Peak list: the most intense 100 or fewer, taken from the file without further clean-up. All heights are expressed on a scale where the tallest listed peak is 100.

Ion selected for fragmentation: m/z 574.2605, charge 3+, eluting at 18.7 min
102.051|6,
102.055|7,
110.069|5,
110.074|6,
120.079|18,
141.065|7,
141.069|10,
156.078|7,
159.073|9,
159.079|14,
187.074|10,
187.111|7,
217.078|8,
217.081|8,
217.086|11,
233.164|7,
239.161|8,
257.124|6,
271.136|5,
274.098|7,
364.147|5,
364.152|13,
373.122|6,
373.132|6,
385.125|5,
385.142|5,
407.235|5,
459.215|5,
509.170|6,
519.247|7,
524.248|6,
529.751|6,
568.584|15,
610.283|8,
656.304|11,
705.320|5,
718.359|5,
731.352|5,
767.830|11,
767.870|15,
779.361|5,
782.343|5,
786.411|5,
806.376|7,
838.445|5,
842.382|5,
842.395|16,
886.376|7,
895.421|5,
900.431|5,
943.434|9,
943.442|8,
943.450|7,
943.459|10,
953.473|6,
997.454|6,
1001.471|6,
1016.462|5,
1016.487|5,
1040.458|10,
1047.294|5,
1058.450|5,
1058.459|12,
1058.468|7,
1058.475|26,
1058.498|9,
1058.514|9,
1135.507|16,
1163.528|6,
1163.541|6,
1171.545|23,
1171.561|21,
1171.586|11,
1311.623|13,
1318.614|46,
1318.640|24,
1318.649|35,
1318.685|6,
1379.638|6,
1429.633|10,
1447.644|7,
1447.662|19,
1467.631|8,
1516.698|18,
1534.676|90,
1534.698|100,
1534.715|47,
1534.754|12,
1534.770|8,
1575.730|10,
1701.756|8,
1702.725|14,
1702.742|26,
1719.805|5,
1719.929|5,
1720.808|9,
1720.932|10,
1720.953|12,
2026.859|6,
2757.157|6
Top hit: GESEFLDTWNRETH
Certainty: high, 99%
Chemical formula: C74H105N21O27; Calculated mass: 1719.7489 Da; Explained intensity: 35%; Cleavages seen: 10 of 13; Source protein: Tumor necrosis factor receptor superfamily member 5 (CD40, P25942); Protein's organism: Homo sapiens; Observed mass: 1719.760 Da
Peak annotations: 156.08 = y1, 257.12 = y2, 656.30 = y5, 842.40 = y6, 943.44 = y7, 1058.47 = y8, 529.75 = y8^2, 1171.55 = y9, 1318.61 = y10, 1447.66 = y11, 1534.70 = y12, 767.83 = y12^2, 187.07 = b2, 274.10 = b3, 524.25 = y4-18, 1040.46 = y8-18, 1429.63 = y11-18, 1516.70 = y12-18, 385.14 = b4-18, 1447.64 = b12-17, 159.08 = a2, 568.58 = prec-17^3, 364.15 = internal SEF, 102.06 = immonium E, 110.07 = immonium H, 120.08 = immonium F

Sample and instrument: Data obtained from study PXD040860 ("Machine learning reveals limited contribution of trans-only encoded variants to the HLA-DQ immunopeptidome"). The sample analysed here came from Homo sapiens. Experimental condition: run type: fraction series; strain: IHW09061; material: HLA-homozygous B lymphoblastoid cells; medium: RPMI with 15% fetal bovine serum and sodium pyruvate; extract: HLA-DQ-bound peptides (SPVL3 antibody affinity eluate); fraction: RP-HPLC fraction 21. The peptides were analyzed without enzymatic digestion. The experiment used TripleTOF 5600 as its mass spectrometer.